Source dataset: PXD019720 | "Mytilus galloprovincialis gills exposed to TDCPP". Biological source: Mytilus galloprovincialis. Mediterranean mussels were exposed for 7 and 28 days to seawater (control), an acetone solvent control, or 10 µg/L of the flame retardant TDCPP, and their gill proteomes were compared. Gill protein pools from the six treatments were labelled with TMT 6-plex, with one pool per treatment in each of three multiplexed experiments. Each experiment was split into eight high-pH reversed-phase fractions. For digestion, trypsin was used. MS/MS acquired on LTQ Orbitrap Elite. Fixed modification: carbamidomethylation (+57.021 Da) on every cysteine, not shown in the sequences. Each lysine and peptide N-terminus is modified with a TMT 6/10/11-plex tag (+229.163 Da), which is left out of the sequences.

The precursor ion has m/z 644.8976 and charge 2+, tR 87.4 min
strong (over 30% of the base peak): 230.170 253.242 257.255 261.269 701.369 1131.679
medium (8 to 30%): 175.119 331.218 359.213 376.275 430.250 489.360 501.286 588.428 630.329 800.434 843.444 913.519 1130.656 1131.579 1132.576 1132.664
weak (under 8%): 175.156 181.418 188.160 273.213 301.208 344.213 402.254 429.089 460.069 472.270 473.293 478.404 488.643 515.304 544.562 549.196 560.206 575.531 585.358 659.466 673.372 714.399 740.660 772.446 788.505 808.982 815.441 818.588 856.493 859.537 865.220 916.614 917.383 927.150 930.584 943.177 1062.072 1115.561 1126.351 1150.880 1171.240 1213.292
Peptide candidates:
#1 EAAEAVIK 99%
Error: +0.2 ppm
Protein: GDP-L-fucose synthase (MGAL_10B027456, A0A8B6CCQ1)
Location: 251-258
Protein's organism: Mytilus galloprovincialis
Measured neutral mass: 1287.781 Da
Residues the ladder does not order: none
Interpreted peaks:
ion	m/z
tag ion	230.170
a1	331.218
b1	359.213
y1	376.275
a2	402.254
b2	430.250
a3	473.293
y2	489.360
b3	501.286
y3	588.428
b4	630.329
y4	659.466
a5	673.372
b5	701.369
y5	788.505
b6	800.434
y6	859.537
b7	913.519
y7	930.584